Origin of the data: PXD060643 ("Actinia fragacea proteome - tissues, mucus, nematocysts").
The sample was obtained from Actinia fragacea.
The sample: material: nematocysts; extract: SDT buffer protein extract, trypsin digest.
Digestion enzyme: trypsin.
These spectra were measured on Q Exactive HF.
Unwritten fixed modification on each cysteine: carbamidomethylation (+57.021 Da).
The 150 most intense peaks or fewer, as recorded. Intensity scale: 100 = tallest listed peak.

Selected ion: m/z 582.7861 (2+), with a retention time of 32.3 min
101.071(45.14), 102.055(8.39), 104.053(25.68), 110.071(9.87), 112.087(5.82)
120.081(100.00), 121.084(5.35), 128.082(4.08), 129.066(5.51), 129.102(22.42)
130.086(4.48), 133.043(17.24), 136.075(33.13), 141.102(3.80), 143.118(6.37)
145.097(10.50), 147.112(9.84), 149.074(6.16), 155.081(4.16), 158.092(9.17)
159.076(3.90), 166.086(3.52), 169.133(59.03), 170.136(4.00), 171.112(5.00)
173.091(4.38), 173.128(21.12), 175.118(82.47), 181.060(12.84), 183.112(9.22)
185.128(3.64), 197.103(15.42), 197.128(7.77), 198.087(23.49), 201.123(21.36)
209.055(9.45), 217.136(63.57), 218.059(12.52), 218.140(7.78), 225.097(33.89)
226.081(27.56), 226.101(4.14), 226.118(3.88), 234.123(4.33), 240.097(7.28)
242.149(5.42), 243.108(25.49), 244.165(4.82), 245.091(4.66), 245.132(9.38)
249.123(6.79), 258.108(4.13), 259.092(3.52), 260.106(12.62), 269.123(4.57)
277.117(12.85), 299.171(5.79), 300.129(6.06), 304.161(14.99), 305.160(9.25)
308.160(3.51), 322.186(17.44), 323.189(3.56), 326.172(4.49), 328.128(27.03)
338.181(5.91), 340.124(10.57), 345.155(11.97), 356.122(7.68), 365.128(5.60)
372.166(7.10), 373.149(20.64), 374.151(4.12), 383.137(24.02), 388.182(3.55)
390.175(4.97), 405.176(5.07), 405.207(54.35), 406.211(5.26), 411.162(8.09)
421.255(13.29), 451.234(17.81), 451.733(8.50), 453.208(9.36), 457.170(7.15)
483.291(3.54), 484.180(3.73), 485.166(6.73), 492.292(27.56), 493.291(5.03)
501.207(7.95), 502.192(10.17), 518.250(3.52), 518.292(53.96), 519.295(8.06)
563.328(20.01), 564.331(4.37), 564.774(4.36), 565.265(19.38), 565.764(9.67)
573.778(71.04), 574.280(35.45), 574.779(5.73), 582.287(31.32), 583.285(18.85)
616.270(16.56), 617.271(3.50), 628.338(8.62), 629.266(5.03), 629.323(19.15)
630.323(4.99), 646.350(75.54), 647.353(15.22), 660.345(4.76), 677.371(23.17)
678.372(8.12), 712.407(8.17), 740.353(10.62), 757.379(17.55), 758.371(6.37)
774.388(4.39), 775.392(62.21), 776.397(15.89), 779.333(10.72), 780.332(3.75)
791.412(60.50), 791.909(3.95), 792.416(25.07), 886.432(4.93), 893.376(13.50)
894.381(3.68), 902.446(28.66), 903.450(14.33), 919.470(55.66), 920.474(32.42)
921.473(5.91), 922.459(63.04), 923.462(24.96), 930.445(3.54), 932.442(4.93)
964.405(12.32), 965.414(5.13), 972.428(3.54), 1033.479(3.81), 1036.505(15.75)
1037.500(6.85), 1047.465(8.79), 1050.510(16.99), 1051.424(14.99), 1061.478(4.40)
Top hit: QNFEQLTER
Probability correct: 0.99
Next best: none
Modifications: none; Elemental formula: C49H77N15O18; Theoretical neutral mass: 1163.5571 Da; Share of listed intensity explained: 45%; Bond coverage: 8 of 8; Protein match: Importin subunit beta-1-like (LOC116293409, A0A6P8HVS4); Order not shown by the fragments: none
Fragment ions:
* 175.118 = y1
* 304.161 = y2
* 405.207 = y3
* 518.292 = y4
* 646.350 = y5
* 775.392 = y6
* 922.459 = y7
* 1036.505 = y8
* 243.108 = b2
* 390.175 = b3
* 158.092 = y1-NH3
* 388.182 = y3-NH3
* 628.338 = y5-H2O
* 629.323 = y5-NH3
* 757.379 = y6-H2O
* 758.371 = y6-NH3
* 225.097 = b2-H2O
* 226.081 = b2-NH3
* 372.166 = b3-H2O
* 373.149 = b3-NH3
* 501.207 = b4-H2O
* 502.192 = b4-NH3
* 629.266 = b5-H2O
* 101.071 = a1
* 573.778 = precursor-H2O²⁺
* 240.097 = internal EQ-H2O
* 242.149 = internal QL
* 249.123 = internal FE-CO
* 258.108 = internal EQ
* 277.117 = internal FE
* 405.176 = internal FEQ
* 102.055 = Imm-E
* 112.087 = Imm-R-NH3
* 120.081 = Imm-F
* 121.084 = Imm-F isotope
* 226.101 = b2-H2O isotope
* 374.151 = b3-NH3 isotope
* 406.211 = y3 isotope
* 519.295 = y4 isotope
* 574.280 = precursor-H2O²⁺ isotope
* 574.779 = precursor-H2O²⁺ 2nd isotope
* 630.323 = y5-NH3 isotope
* 647.353 = y5 isotope
* 776.397 = y6 isotope
* 923.462 = y7 isotope
* 1037.500 = y8 isotope